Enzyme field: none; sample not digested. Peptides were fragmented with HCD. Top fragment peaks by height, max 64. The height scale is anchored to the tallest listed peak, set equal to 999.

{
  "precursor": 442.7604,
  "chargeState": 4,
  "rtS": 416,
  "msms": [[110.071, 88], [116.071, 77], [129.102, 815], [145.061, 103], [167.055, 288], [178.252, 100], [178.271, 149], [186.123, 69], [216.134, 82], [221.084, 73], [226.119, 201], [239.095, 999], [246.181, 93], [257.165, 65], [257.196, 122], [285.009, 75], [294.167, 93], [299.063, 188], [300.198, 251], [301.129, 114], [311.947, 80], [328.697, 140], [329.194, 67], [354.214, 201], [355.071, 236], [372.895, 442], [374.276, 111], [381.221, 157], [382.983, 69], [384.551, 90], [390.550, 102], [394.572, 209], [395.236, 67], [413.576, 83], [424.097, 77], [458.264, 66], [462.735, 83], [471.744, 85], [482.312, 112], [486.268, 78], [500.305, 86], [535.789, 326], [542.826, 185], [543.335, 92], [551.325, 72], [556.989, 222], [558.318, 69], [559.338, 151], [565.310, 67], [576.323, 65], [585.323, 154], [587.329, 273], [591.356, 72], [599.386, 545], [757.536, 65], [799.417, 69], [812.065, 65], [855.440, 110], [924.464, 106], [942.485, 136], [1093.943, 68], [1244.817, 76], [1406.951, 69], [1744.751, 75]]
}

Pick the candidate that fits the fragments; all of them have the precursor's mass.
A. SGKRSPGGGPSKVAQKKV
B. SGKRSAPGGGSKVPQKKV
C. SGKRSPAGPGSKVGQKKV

SGKRSAPGGGSKVPQKKV, listed as B. Matched b and y ions: 3 for A, 16 for B and 4 for C.

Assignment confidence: confident, 99%
Peaks accounted for: 599.386 (y5+), 535.789 (b12++), 587.329 (b6+), 300.198 (y5++), 394.572 (y12+++), 226.119 (int(APG)), 354.214 (int(PQK)), 542.826 (y11++), 585.323 (b13++), 942.485 (b11+), 482.312 (int(PQKK)), 374.276 (y3+), 855.440 (b10+), 924.464 (b11-H2O+), 145.061 (b2+), 390.550 (b13+++), 294.167 (b6++), 246.181 (y2+), 471.744 (b11++), 462.735 (b11-H2O++), 591.356 (y12++), 576.323 (b13-H2O++)